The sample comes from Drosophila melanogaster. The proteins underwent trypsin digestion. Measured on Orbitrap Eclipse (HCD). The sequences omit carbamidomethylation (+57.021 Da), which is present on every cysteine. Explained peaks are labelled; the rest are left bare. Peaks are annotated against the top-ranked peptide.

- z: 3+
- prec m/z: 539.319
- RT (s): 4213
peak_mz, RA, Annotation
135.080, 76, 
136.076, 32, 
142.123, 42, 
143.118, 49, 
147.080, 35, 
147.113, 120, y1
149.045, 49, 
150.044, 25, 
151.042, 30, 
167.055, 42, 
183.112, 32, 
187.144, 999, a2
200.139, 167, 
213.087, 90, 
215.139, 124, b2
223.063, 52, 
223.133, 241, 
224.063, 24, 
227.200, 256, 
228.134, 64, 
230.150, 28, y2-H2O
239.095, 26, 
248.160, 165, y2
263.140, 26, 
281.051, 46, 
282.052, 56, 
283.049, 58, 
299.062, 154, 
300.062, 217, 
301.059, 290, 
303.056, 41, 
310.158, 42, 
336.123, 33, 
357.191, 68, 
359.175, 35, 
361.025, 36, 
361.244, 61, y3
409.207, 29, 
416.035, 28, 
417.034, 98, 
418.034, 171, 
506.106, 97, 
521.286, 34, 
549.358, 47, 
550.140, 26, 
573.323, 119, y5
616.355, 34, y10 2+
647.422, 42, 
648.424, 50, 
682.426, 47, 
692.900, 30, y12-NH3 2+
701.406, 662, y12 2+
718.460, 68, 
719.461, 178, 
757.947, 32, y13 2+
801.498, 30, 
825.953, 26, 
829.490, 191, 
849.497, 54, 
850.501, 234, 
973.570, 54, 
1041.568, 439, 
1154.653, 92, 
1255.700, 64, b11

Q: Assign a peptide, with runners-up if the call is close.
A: TIGLLRELFPDITK
Confidence: 99%
Another precursor seems to contribute: NLMAVFLLR, 2+, precursor 538.82. Ions: b2 228.134, b3 359.175, y5 647.422, y6 718.460, y7 849.497